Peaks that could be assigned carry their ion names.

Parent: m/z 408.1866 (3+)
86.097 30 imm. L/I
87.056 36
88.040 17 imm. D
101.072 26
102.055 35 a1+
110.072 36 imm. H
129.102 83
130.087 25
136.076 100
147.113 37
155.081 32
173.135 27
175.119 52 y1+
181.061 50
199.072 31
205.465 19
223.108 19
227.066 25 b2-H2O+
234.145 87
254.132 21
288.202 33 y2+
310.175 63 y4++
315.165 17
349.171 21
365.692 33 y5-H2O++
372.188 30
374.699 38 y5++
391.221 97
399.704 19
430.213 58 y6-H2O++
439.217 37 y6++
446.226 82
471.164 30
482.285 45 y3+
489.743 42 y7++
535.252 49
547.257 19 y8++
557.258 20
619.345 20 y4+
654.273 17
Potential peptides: {"EDTEEHH[+57.0215]LR": "90%"}
Mods: carbamidomethylation on H7
Elemental formula: C49H75N17O20
Monoisotopic mass: 1221.5374 Da
Precursor error: +0.4 ppm
Bond coverage: 8 of 8
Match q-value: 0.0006
Measured neutral mass: 1221.538 Da
Order not fixed by the main ion series: none

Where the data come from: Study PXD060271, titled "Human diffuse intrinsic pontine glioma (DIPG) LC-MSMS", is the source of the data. The sample material stems from Homo sapiens. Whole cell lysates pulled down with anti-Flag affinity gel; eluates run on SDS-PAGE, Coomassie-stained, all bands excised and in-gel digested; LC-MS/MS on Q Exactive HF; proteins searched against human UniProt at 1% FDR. Protein cleavage by trypsin. MS instrument: Q Exactive HF | fragmentation: HCD.